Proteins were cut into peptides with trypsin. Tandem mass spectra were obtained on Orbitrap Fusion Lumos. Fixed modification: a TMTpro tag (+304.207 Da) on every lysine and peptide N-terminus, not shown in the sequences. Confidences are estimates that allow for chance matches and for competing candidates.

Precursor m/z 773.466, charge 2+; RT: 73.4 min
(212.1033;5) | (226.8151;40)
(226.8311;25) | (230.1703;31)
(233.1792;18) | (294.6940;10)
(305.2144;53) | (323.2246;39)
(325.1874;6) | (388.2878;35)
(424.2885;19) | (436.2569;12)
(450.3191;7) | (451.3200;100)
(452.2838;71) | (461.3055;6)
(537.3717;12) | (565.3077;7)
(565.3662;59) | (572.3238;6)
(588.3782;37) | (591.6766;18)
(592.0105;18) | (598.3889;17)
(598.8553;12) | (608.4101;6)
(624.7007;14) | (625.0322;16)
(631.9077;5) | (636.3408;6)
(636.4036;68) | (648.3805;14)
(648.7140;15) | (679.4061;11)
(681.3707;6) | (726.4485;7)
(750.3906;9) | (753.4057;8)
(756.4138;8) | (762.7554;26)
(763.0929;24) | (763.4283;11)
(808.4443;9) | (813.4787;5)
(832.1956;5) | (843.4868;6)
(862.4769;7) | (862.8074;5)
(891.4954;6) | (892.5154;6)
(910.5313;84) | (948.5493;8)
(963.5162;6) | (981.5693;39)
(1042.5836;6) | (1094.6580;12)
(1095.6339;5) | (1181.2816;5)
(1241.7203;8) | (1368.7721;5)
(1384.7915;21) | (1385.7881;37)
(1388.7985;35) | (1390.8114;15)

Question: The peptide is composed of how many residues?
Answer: Number of residues: 8.

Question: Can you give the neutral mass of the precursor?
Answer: 1544.917 Da, where the mass equals 2 times (m/z − 1.00728).

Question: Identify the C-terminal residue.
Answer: Residue: lysine (K).

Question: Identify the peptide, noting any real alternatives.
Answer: FIAPSQFK
ID confidence: 99%

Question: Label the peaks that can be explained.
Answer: 305.2144 tag ion; 424.2885 a1; 451.3200 y1; 452.2838 b1; 537.3717 a2; 565.3662 b2; 598.3889 y2; 608.4101 a3; 636.4036 b3; 726.4485 y3; 813.4787 y4; 892.5154 y5-H2O; 910.5313 y5; 948.5493 b6; 981.5693 y6; 1094.6580 y7